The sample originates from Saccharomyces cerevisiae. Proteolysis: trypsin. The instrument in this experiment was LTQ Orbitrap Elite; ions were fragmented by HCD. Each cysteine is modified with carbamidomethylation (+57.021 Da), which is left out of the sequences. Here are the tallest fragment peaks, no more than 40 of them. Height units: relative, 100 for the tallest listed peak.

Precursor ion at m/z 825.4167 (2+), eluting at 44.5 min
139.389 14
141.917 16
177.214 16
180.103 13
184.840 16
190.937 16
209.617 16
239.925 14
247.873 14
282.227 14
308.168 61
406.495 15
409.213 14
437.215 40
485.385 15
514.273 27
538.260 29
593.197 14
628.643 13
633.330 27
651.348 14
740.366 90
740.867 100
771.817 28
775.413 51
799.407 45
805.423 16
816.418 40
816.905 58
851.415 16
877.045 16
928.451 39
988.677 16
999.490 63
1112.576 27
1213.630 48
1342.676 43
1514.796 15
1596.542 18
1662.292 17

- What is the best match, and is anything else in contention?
  AVHETIAEGK[Succinyl]HTTR, probability 0.99

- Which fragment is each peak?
  514.273 y4, 799.407 y6, 928.451 y7, 999.490 y8, 1112.576 y9, 1213.630 y10, 1342.676 y11, 740.366 y12^2, 308.168 b3, 437.215 b4, 538.260 b5, 651.348 b6, 851.415 b8, 633.330 b6-H2O, 816.418 parent-H2O^2, 816.905 parent-NH3^2, 740.867 y12^2 13C